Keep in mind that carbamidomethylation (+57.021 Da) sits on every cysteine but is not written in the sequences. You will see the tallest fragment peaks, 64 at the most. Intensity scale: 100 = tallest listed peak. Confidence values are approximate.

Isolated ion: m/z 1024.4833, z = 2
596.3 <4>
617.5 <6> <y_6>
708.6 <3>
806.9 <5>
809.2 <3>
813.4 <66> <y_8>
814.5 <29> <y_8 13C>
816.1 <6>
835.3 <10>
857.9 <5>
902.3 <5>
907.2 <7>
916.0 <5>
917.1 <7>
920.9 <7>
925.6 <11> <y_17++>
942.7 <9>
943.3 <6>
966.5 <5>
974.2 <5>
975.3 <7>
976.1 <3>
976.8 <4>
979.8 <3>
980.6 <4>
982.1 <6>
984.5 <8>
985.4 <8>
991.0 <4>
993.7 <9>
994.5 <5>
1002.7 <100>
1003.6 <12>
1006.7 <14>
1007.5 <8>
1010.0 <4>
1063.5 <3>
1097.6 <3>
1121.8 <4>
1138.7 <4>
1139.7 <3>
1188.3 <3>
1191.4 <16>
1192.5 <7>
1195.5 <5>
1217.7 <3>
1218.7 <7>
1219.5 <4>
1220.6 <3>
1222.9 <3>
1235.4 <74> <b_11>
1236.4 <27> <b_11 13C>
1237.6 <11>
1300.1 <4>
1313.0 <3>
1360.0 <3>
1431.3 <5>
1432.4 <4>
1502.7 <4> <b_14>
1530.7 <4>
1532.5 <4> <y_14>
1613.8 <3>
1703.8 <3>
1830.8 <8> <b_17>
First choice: TPTSEFYNTGDPVAQSIAK plus a sodium ion in place of a proton (+21.982 Da), site not determined
Reliability: 90%
Protein match: Uncharacterized protein (M408DRAFT_308414, A0A0C2WQJ8)
Protein positions: 488-506
Species: Serendipita vermifera
Observed mass: 2046.952 Da

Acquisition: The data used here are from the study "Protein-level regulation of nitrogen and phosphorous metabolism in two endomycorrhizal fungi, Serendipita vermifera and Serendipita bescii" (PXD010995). Taxon: Serendipita vermifera MAFF 305830. The study characterises how two endomycorrhizal Serendipitaceae fungi, Serendipita vermifera and Serendipita bescii, respond at the protein level to nitrogen or phosphorus starvation in vitro. Each fungus was grown in control, nitrogen-starved and phosphorus-starved conditions in biological triplicate, and the culture supernatant proteome was profiled, mostly with duplicate injections. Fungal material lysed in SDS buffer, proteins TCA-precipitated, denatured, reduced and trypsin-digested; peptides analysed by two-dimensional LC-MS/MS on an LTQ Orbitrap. The sample: method: 2D LC-MS/MS, LTQ Orbitrap. Digestion enzyme: trypsin. The fragment scans are low resolution (about ±0.5 m/z).